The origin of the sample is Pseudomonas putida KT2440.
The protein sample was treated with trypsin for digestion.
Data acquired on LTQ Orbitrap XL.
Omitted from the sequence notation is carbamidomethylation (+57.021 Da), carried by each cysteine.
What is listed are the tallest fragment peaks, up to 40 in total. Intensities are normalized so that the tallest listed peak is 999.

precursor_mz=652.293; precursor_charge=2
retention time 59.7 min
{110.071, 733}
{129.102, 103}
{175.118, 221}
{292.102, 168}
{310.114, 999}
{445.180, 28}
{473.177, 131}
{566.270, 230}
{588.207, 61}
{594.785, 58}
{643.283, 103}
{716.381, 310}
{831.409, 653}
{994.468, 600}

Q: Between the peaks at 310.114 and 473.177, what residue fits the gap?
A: The spacing comes out at 163.063. That corresponds to tyrosine (Y), residue mass 163.063.

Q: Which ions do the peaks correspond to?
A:
y(1) +R 175.118
y(6) 716.381
y(7) +D 831.409
y(8) +Y 994.468
y(9)^2+ +H 566.270
y(10)^2+ +G 594.785
b(3) +DGH 310.114
b(4) +Y 473.177
b(5) +D 588.207
b(3)-H2O 292.102
a(4) 445.180
p-H2O^2+ 643.283
imm(H) 110.071

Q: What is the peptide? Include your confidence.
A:
  DGHYDGTVFHR (prob. 99%)

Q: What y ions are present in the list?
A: y1, y6, y7, y8, y9 and y10.

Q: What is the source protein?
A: Peptidyl-prolyl cis-trans isomerase (B7H17_13770, A0A1X0ZW29), residues 35 to 45 (not unique: other genes encoding it, 1).

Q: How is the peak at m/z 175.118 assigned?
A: The signal at m/z 175.118 is annotated y(1): the last residue (R), charge 1+.

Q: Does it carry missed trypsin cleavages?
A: It has none.